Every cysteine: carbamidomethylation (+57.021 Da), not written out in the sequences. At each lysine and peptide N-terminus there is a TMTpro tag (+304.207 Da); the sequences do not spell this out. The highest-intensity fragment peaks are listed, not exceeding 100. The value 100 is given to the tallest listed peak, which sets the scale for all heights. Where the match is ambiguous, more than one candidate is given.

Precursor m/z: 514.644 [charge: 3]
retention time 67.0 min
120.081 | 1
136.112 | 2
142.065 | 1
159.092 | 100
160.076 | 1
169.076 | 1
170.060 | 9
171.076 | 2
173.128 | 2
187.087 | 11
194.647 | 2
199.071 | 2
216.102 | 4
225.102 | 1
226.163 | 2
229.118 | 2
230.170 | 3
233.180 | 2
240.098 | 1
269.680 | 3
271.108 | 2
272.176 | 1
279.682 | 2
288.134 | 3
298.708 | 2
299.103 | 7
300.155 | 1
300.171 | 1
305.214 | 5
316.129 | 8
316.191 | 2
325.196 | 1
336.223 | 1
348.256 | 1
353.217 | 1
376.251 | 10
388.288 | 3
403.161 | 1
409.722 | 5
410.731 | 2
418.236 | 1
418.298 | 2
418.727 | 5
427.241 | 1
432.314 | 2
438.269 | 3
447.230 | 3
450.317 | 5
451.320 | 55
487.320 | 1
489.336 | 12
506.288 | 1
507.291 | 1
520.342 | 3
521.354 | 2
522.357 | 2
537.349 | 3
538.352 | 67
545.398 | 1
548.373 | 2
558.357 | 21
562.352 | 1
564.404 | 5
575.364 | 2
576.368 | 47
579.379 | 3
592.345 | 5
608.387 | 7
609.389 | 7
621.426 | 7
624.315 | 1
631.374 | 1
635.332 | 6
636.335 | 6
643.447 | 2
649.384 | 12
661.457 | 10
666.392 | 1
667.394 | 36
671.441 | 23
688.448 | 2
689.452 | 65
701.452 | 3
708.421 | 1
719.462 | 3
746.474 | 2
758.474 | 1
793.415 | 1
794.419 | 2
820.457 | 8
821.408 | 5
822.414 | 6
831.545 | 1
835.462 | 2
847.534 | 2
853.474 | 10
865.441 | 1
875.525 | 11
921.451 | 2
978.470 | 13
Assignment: AISIWESK
Reliability: firm, 99%
Other candidates: none
Elemental formula: C59[13C]14H118N12[15N]4O19
Calculated mass: 1540.9110 Da
Matched intensity: 71%
Backbone bonds with an ion: 7 of 7
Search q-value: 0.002
Source protein: 5'(3')-deoxyribonucleotidase, mitochondrial (Nt5m, Q8VCE6)
Observed mass: 1540.910 Da
Fragment ions: 451.320: y1 | 226.163: y1^2+ | 538.352: y2 | 269.680: y2^2+ | 667.394: y3 | 853.474: y4 | 427.241: y4^2+ | 376.251: b1 | 489.336: b2 | 576.368: b3 | 689.452: b4 | 875.525: b5 | 520.342: y2-H2O | 649.384: y3-H2O | 325.196: y3-H2O^2+ | 835.462: y4-H2O | 418.236: y4-H2O^2+ | 418.727: y4-NH3^2+ | 558.357: b3-H2O | 671.441: b4-H2O | 348.256: a1 | 548.373: a3 | 661.457: a4 | 847.534: a5 | 272.176: int(IW-CO) | 288.134: int(WE-CO) | 300.171: int(IW) | 316.129: int(WE) | 403.161: int(WES) | 159.092: imm W | 305.214: tag ion

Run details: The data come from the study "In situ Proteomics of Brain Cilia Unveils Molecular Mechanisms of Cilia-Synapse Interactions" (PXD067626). Organism(s): Mus musculus. Recorded for this sample: extract: streptavidin-enriched biotinylated proteins; fraction: fraction 9. Peptides were produced with trypsin as the protease. Method used for fragmentation: HCD.